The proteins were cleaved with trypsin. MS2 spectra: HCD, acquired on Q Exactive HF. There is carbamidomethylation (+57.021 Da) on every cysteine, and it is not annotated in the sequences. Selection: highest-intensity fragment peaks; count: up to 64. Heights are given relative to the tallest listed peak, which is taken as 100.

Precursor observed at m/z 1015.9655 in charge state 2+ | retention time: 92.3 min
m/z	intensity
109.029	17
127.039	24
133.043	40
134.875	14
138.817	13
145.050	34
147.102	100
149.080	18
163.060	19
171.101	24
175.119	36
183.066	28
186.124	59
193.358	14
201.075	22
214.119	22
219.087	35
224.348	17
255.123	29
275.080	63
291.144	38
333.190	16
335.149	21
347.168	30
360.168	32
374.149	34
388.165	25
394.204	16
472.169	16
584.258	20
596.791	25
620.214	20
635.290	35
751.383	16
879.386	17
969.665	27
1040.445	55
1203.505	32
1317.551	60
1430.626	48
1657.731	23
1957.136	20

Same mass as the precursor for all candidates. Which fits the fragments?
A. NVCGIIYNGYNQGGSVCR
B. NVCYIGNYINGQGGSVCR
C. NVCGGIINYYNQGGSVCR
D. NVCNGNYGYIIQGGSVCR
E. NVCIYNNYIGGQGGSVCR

Option C: NVCGGIINYYNQGGSVCR. Matched b and y ions stand at 6 for A, 5 for B, 9 for C, 5 for D and 5 for E.

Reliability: 0.99
Peak annotations: y1 = 175.119 | y2 = 335.149 | y6 = 635.290 | y9 = 1040.445 | y10 = 1203.505 | y11 = 1317.551 | y12 = 1430.626 | b2 = 214.119 | b3 = 374.149 | b6-NH3 = 584.258 | a2 = 186.124 | CGG internal = 275.080 | CGGI internal = 388.165 | immonium C(cam) = 133.043